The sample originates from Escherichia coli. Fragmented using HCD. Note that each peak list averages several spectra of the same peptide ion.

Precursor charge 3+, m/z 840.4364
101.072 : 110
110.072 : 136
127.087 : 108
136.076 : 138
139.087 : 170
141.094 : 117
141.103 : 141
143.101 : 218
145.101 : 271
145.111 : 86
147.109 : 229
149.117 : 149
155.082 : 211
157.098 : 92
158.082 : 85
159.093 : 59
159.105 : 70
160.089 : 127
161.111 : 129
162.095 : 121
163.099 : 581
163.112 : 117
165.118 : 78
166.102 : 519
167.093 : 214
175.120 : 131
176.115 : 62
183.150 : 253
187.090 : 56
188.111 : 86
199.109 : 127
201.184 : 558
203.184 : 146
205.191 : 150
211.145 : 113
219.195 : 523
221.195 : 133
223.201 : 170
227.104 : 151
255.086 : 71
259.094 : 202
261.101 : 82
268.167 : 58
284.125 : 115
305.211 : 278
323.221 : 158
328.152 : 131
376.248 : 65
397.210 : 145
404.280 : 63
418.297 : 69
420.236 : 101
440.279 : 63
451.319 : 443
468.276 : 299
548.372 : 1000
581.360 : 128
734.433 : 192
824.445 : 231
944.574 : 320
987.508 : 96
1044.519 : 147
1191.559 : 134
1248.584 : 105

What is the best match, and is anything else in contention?
[+304.2054]-YLQDYGM[+15.9949]GPETPLGEPK[+304.2054]
Estimated confidence: very high, 99%
Next best: n/a

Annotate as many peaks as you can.
imm Q = 101.072 | imm Y = 136.076 | internal PLG = 268.167 | internal GPE = 284.125 | tag ion = 305.211 | internal PET = 328.152 | internal PLGE = 397.210 | a1 = 440.279 | y1 = 451.319 | b1 = 468.276 | y2 = 548.372 | b2 = 581.360 | y4 = 734.433 | b4 = 824.445 | y6 = 944.574 | b5 = 987.508 | b6 = 1044.519 | b7 = 1191.559 | b8 = 1248.584

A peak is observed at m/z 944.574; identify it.
m/z 944.574, ion y6, the last 6 residues (PLGEPK), charge 1+.

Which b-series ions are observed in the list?
b1, b2, b4, b5, b6, b7 and b8.